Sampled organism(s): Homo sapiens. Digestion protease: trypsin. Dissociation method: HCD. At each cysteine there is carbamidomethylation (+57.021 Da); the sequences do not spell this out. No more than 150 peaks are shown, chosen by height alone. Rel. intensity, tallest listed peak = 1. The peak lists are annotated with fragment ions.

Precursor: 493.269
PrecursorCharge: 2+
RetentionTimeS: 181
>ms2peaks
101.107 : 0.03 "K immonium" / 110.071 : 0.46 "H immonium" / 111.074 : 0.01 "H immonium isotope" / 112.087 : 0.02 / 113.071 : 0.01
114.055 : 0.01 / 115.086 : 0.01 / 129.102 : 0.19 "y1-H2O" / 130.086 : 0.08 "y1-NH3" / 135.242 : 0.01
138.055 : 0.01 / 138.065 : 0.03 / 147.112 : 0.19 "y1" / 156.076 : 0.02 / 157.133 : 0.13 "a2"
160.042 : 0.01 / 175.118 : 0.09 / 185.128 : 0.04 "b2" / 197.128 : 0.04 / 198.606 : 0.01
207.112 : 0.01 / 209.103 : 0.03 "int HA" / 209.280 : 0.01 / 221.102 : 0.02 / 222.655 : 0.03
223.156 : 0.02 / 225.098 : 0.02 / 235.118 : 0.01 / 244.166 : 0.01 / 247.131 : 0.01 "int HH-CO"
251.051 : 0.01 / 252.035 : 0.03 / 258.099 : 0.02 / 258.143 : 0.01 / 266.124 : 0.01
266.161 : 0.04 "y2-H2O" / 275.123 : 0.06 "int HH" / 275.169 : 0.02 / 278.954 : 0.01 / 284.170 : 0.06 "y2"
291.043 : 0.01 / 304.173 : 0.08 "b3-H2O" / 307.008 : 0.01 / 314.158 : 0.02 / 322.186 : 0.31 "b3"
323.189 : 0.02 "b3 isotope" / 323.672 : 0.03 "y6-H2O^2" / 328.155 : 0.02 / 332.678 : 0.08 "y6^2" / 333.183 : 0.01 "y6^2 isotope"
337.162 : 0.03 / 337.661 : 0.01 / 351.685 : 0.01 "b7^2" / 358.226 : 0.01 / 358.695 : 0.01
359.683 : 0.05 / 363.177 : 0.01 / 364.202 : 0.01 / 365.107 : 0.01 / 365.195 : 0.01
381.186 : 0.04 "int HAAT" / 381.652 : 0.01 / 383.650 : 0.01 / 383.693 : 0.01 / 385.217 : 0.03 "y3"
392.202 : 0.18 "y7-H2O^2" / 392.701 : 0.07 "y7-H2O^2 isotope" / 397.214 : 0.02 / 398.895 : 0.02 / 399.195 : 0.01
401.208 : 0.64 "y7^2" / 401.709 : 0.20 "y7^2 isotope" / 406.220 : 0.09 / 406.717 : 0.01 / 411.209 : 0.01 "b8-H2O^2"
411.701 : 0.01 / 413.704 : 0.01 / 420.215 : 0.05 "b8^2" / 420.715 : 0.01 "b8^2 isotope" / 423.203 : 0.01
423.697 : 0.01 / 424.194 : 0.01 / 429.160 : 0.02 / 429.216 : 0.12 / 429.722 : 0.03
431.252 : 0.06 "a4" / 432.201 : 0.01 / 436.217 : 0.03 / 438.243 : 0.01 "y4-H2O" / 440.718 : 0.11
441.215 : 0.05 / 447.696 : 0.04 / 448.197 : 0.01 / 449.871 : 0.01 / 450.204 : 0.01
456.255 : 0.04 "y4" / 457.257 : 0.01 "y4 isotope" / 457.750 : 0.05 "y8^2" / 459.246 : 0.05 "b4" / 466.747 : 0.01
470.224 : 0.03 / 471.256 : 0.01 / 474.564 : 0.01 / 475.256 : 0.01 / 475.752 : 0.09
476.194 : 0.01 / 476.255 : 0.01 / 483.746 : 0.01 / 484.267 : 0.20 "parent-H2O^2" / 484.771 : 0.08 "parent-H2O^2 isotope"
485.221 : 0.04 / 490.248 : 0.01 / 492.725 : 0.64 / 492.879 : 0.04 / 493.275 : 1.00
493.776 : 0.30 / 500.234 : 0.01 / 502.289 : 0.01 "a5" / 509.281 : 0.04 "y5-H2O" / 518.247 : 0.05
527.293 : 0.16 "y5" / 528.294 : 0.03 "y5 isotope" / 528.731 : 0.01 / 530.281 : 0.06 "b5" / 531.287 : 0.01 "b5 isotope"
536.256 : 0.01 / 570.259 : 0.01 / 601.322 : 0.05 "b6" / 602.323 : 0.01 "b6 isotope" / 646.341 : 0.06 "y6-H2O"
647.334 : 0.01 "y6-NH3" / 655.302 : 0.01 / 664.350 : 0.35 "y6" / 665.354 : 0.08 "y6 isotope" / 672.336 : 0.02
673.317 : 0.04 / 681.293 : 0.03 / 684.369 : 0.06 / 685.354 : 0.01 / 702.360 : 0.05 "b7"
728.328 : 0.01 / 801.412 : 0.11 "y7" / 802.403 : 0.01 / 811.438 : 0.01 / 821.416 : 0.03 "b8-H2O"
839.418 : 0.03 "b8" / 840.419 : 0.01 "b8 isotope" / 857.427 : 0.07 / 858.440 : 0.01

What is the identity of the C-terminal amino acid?
Lysine, symbol K.

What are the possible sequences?
* AIHHAATHK: almost certain, 99%

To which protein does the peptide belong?
Ras and Rab interactor 1 (RIN1, Q13671), residues 164 to 172.

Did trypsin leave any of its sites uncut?
No, none.

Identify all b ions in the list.
b2, b3, b4, b5, b6, b7 and b8.